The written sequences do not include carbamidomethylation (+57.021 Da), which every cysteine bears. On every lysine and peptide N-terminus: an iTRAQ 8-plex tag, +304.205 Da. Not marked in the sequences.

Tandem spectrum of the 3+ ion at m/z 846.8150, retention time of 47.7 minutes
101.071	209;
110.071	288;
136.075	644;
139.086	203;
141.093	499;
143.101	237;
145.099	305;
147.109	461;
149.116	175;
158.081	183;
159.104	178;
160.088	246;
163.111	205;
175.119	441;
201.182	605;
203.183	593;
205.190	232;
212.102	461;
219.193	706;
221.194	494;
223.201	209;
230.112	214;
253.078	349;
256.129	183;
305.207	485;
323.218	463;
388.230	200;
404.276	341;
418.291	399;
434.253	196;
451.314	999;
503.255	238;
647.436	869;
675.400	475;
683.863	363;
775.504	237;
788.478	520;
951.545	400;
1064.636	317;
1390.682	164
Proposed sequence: ELQIYLTQQVNEGAPVK (99%)
Mods: only the fixed ones | Elemental formula: C100[13C]14H188N28[15N]2O34 | Theoretical neutral mass: 2537.4315 Da | Error: -3.3 ppm | Matched intensity: 32% | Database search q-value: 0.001 | From protein: Putative hfb2 protein (C7M84_016463, A0A3R7PAX5) | Protein positions: 312-328 | Precursor neutral mass: 2537.423 Da | Stretches of unproven order: L2-Q3, T7-E12, G13-A14, P15-V16
Interpreted peaks: 101.071 -> immonium Q, 136.075 -> immonium Y, 434.253 -> b1, 451.314 -> y1, 647.436 -> y3, 675.400 -> b3, 775.504 -> y5, 788.478 -> b4, 951.545 -> b5, 1064.636 -> b6

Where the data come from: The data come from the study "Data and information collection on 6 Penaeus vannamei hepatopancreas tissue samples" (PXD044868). The specimen is from Penaeus vannamei. The protease used was trypsin. Instrument | Q Exactive HF.